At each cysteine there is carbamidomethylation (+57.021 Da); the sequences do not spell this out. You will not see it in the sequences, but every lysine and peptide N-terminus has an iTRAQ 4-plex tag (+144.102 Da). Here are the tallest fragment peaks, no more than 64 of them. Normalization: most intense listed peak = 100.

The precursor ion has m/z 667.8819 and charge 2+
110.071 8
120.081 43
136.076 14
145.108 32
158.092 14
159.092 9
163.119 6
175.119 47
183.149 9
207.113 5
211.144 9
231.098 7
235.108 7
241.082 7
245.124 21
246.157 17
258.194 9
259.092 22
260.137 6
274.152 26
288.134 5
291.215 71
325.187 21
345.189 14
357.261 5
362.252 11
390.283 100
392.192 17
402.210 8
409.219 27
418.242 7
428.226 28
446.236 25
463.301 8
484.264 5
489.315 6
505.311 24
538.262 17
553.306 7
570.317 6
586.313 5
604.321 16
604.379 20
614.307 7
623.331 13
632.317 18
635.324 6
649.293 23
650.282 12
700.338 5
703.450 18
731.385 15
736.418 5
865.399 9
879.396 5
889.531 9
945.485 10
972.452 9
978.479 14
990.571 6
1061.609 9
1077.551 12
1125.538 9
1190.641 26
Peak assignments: 291.215 is y1 +K, 390.283 is y2 +V, 505.311 is y3 +D, 604.379 is y4 +V, 703.450 is y5 +V, 889.531 is y6 +W, 990.571 is y7 +T, 1061.609 is y8 +A, 274.152 is b1 +E, 345.189 is b2 +A, 446.236 is b3 +T, 632.317 is b4 +W, 731.385 is b5 +V, 945.485 is b7 +VD, 428.226 is b3-H2O, 614.307 is b4-H2O, 246.157 is a1, 418.242 is a3, 604.321 is a4, 260.137 is internal TW-CO, 288.134 is internal TW, 159.092 is imm. W, 145.108 is whole tag
Hits:
#1 EATWVVDVK - almost certain, 99%
Bond coverage: 8 of 8
Taxon: Mus musculus
Neutral mass: 1333.749 Da

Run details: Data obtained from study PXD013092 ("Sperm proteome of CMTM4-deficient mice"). Species of origin: Mus musculus. The sample: material: sperm; itraq mix: Cmtm4 knockout and wild type. The protease here was trypsin. Acquired on Q Exactive.